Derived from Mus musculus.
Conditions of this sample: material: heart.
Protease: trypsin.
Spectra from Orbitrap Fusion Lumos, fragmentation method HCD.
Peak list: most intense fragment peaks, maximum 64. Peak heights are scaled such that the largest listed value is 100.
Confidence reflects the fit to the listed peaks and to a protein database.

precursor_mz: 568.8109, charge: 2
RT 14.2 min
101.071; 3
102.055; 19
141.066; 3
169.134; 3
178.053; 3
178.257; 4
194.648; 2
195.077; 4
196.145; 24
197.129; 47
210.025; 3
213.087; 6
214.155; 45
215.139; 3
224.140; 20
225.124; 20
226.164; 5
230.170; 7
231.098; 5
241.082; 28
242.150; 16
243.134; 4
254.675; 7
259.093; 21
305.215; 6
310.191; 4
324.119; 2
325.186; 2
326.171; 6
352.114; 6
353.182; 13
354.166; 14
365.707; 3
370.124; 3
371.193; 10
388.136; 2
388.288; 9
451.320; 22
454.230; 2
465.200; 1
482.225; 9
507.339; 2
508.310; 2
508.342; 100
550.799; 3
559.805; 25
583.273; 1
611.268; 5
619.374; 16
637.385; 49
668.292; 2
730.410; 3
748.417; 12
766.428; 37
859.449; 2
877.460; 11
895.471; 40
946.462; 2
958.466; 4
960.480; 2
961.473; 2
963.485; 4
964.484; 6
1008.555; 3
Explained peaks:
- y1 +K[TMTpro], 451.320
- y2 +G, 508.342
- y3 +E, 637.385
- y4 +E, 766.428
- y5 +E, 895.471
- y6 +L, 1008.555
- b2 +QL, 242.150
- b3 +E, 371.193
- y3-H2O, 619.374
- y4-H2O, 748.417
- y5-H2O, 877.460
- b2-H2O, 224.140
- b2-NH3, 225.124
- b3-H2O, 353.182
- b3-NH3, 354.166
- b4-H2O, 482.225
- b5-H2O, 611.268
- b6-H2O, 668.292
- a1, 101.071
- a2, 214.155
- p-H2O++, 559.805
- int. LE-CO, 215.139
- int. EE-CO, 231.098
- int. EE-H2O, 241.082
- int. LE, 243.134
- int. EE, 259.093
- int. EEE-H2O, 370.124
- int. EEE, 388.136
- imm E, 102.055
- cleaved tag, 305.215
Candidate peptides:
#1 QLEEEGK[TMTpro]	confident, 99%
Mods: a TMTpro tag on K7; Chemical formula: C42[13C]7H82N10[15N]2O18; Monoisotopic mass: 1135.6046 Da; Intensity explained: 75%; Backbone bonds with an ion: 6 of 6; From protein: Myosin-6 (Myh6, Q02566); Residues: 1320-1326; Residues the ladder does not order: none